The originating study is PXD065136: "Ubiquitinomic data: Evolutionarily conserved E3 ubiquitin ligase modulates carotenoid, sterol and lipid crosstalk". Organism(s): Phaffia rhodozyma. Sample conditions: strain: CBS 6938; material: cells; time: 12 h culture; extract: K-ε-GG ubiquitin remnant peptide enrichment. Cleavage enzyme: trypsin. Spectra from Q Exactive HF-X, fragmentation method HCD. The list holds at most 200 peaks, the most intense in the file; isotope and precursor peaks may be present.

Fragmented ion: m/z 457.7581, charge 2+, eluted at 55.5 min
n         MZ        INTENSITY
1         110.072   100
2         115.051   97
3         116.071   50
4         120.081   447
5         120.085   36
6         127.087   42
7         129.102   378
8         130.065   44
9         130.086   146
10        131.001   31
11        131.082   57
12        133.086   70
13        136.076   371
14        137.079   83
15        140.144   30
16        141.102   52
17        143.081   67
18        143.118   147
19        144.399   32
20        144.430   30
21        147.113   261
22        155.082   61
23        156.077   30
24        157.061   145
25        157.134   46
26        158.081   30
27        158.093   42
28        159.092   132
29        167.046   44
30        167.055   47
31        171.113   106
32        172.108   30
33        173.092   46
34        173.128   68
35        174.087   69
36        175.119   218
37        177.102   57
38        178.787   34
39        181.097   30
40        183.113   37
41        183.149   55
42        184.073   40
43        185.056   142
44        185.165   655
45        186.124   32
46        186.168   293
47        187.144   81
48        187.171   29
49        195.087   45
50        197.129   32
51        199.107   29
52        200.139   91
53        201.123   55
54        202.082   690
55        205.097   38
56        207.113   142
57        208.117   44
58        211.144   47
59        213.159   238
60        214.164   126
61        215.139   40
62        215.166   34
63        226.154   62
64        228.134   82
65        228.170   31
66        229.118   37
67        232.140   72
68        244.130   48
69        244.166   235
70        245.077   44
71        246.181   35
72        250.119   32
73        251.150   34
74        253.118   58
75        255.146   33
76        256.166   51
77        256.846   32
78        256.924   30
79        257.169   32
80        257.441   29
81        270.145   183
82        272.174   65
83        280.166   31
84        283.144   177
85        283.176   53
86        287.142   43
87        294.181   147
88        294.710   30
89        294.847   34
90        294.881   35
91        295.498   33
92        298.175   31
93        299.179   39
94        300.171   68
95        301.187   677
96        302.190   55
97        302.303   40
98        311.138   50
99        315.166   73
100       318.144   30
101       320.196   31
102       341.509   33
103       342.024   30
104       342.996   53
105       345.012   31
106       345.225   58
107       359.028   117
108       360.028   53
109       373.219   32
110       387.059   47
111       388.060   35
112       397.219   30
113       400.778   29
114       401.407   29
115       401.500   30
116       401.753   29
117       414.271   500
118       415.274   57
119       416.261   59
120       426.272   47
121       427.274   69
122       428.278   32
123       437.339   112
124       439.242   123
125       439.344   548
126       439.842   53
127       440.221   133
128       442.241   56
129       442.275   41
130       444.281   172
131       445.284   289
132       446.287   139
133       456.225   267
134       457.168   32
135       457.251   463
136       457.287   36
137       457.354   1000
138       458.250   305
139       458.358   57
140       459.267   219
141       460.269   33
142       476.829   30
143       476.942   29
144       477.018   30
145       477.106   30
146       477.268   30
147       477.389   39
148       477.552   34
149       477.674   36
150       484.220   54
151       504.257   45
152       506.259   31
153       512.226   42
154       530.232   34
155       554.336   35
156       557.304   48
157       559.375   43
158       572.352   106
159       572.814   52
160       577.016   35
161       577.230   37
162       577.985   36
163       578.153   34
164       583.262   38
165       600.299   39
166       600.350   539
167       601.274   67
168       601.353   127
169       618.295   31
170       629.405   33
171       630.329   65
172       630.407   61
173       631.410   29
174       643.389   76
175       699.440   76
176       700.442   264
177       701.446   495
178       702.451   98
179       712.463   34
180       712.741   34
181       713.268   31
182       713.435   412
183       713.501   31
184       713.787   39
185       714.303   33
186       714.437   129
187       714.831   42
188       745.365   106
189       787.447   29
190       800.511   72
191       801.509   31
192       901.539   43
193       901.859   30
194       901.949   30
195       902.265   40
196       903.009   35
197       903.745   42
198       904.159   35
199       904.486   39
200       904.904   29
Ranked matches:
  SNIWIGPK (99%)
Mods: none | Chemical formula: C43H67N11O11 | Theoretical neutral mass: 913.5022 Da | Precursor error: -0.6 ppm | Intensity explained: 24% | Bonds covered: 6 of 7 | Organism: Phaffia rhodozyma | Stretches of unproven order: S1-N2
Peak labels:
147.113 → y1+
244.166 → y2+
301.187 → y3+
414.271 → y4+
600.350 → y5+
713.435 → y6+
202.082 → b2+
315.166 → b3+
129.102 → y1-H2O+
130.086 → y1-NH3+
226.154 → y2-H2O+
283.176 → y3-H2O+
184.073 → b2-H2O+
185.056 → b2-NH3+
484.220 → b4-NH3+
174.087 → a2+
159.092 → imm W
302.190 → y3+ M+1
415.274 → y4+ M+1
601.353 → y5+ M+1